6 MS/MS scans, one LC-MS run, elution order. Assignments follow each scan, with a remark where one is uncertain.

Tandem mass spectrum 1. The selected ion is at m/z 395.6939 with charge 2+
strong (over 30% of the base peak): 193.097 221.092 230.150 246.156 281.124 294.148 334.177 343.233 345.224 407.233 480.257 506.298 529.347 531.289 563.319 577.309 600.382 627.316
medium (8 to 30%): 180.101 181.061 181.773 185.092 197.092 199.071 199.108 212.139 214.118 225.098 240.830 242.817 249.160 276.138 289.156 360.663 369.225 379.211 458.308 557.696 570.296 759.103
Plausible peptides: unknown

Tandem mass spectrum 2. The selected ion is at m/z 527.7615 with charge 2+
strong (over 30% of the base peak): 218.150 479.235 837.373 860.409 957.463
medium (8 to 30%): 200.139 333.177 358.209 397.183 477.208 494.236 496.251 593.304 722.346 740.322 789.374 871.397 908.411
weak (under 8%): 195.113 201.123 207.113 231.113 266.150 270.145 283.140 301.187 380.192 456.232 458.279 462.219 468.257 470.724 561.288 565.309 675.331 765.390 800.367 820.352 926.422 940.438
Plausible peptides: no confident match

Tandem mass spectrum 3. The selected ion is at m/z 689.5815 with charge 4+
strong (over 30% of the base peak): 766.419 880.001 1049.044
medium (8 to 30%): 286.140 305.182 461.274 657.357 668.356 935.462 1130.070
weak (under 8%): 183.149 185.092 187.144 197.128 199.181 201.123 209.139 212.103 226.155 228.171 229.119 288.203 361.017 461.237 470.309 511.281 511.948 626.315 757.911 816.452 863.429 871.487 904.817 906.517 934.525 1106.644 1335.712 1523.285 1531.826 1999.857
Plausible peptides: none found

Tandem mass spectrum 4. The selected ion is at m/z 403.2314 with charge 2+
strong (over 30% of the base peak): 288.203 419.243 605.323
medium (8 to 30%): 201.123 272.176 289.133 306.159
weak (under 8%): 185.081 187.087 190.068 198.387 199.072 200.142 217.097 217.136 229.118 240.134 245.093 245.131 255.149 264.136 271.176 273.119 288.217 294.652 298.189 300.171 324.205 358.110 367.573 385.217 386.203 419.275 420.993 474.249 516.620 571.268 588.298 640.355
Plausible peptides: no reliable match

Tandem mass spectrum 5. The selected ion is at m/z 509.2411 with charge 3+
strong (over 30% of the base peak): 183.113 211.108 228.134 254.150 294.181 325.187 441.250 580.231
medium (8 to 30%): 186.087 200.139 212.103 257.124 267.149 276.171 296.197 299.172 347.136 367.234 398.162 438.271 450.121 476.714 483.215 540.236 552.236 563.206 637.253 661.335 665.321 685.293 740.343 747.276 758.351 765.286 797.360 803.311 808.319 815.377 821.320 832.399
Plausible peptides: not identified

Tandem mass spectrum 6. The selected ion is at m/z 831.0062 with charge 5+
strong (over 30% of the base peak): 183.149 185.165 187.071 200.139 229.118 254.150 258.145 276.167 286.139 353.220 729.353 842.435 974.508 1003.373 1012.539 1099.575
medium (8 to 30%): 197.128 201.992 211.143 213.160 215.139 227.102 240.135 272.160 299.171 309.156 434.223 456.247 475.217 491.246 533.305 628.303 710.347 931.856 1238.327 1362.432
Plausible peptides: unassigned

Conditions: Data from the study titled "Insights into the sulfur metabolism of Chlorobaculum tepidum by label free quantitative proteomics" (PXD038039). Origin (species): Chlorobaculum tepidum TLS. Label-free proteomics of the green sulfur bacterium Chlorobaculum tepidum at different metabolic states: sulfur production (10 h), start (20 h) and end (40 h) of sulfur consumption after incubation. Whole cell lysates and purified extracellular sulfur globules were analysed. The sample: material: whole cell lysate; time: 40 hours post incubation. Protease for the digest: trypsin. Ions fragmented via HCD.